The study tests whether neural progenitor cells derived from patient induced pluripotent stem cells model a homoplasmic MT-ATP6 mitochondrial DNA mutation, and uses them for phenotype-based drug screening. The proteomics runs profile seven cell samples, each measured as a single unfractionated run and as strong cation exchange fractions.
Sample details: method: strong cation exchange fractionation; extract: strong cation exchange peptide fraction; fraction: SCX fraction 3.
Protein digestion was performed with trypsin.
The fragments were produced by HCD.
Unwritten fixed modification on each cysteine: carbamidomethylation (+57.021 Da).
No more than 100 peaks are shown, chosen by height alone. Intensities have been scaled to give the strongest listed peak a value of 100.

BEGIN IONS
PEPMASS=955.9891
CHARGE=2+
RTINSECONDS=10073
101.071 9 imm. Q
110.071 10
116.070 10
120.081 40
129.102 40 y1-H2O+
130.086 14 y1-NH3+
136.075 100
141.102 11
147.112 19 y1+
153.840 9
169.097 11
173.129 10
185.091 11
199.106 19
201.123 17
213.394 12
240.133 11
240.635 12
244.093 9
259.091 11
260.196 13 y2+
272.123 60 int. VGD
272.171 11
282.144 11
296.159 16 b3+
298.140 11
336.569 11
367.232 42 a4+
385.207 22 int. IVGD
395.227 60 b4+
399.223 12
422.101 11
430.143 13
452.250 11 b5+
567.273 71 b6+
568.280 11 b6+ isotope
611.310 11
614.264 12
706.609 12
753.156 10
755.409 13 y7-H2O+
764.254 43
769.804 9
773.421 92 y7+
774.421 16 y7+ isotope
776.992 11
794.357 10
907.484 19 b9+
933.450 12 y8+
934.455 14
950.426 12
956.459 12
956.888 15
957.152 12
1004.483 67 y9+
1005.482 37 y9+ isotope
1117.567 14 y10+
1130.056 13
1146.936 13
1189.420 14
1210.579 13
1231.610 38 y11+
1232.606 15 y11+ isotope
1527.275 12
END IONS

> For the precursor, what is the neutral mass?
Subtract 1.00728 from the m/z and multiply the result by 2: 1909.964 Da.

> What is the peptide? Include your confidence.
[Gln->pyro-Glu]-QAIVGDINIACPGMLDLK
Conf.: very strong, 99%
Not ruled out: none found

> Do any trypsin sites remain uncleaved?
Zero.

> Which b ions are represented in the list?
b3, b4, b5, b6 and b9.

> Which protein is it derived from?
Acyl-CoA-binding domain-containing protein 7 (ACBD7, Q8N6N7), residues 35 to 52.

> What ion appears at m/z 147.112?
The ion observed at m/z 147.112 is y1+. It represents the last residue (K), charge 1+.